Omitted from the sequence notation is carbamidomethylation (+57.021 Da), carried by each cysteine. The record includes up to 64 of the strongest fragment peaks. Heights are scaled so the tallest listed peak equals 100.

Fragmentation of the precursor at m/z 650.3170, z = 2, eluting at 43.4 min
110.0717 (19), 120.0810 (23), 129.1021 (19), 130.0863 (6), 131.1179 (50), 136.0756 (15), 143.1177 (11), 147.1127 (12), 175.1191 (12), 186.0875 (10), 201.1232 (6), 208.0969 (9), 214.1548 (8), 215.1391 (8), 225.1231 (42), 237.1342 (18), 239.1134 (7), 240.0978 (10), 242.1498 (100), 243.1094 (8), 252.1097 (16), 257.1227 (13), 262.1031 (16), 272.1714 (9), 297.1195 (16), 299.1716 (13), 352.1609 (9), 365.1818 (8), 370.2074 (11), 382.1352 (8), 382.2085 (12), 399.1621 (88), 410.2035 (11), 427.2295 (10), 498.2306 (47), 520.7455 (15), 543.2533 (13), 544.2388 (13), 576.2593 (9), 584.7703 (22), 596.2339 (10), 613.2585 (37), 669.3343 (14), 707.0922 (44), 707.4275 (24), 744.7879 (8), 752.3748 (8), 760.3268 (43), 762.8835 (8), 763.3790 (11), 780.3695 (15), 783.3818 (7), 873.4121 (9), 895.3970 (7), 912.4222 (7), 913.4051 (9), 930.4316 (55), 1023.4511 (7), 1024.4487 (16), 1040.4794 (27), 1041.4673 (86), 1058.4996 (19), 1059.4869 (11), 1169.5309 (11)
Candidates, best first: {"IQQGLFDVHNE": 0.99}
Theoretical neutral mass: 1298.6255 Da; Precursor error: -4.7 ppm; Intensity explained: 65%; Bonds covered: 8 of 10; From protein: Ras-related protein Rab-2B (RAB2B, Q8WUD1); Location: 171-181; Organism: Homo sapiens; Precursor neutral mass: 1298.619 Da
Annotated peaks: H immonium = 110.07, F immonium = 120.08, int(QG) = 186.09, a2 = 214.15, b2-NH3 = 225.12, int(VH) = 237.13, b2 = 242.15, int(HN) = 252.11, int(QQ) = 257.12, y2 = 262.10, int(QGL) = 299.17, int(DVH) = 352.16, b3 = 370.21, y3-NH3 = 382.14, y3 = 399.16, b4-NH3 = 410.20, b4 = 427.23, y4 = 498.23, y9-H2O(2+) = 520.75, y10-H2O(2+) = 584.77, y5-NH3 = 596.23, y5 = 613.26, y6 = 760.33, y7 = 873.41, y8-H2O = 912.42, y8-NH3 = 913.41, y8 = 930.43, y9-H2O = 1040.48, y9-NH3 = 1041.47, y9 = 1058.50, y10-NH3 = 1169.53

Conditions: The sample material stems from Homo sapiens. Fragmentation by HCD.